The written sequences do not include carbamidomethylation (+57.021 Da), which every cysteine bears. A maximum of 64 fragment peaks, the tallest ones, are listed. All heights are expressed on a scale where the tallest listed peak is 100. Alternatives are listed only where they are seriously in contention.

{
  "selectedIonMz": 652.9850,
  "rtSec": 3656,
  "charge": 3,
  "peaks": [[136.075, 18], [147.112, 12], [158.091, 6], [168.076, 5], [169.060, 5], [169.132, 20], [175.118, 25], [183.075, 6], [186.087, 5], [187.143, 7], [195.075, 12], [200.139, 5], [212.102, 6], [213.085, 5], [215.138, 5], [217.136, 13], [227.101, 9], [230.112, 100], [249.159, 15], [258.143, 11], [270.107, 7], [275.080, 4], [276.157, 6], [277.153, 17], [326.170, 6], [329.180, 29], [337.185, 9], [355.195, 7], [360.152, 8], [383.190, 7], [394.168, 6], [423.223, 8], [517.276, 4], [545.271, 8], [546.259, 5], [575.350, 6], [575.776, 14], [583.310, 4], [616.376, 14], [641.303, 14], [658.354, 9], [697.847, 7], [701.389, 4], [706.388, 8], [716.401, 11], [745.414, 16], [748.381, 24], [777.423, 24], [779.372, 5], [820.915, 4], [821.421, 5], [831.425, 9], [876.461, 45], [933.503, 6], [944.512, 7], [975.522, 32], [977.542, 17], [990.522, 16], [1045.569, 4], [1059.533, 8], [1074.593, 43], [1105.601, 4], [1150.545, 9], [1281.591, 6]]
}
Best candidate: QGTLYLMCGGKPEVFEK, probability 0.99
PTMs: only the fixed ones
Error: -7.8 ppm
Cleavages seen: 12 of 16
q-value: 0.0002
Taxon: Nitrospira moscoviensis
Precursor neutral mass: 1955.933 Da
Stretches of unproven order: Q1-G2, T3-L4, G10-K11, E13-V14
Interpreted peaks: [(748.381, "y(6)"), (136.075, "Imm-Y"), (990.522, "y(9)"), (575.776, "y(10)(2+)"), (641.303, "y(11)(2+)"), (147.112, "y(1)"), (258.143, "y(2)-H2O"), (337.185, "internal-KPE-H2O"), (1150.545, "y(10)"), (658.354, "b(6)-H2O"), (545.271, "b(5)-H2O"), (423.223, "y(3)"), (383.190, "b(4)-NH3"), (355.195, "internal-KPE"), (270.107, "b(3)-NH3"), (697.847, "y(12)(2+)"), (276.157, "y(2)"), (933.503, "y(8)"), (158.091, "a(2)"), (326.170, "y(5)(2+)"), (1281.591, "y(11)"), (779.372, "y(13)(2+)"), (169.060, "b(2)-NH3"), (186.087, "b(2)"), (546.259, "b(5)-NH3"), (168.076, "b(2)-H2O"), (275.080, "internal-CGG")]
Likely interfering peptide: TQVVMESLLQR (2+, m/z 652.35): y(1) 175.118, b(2) 230.112, b(3) 329.180, y(5) 616.376, y(6) 745.414, y(7) 876.461, y(8) 975.522, y(9) 1074.593

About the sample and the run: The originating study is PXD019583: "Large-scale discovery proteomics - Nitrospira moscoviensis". Sampled organism(s): Nitrospira moscoviensis. Protease used: trypsin. Source instrument: Q Exactive.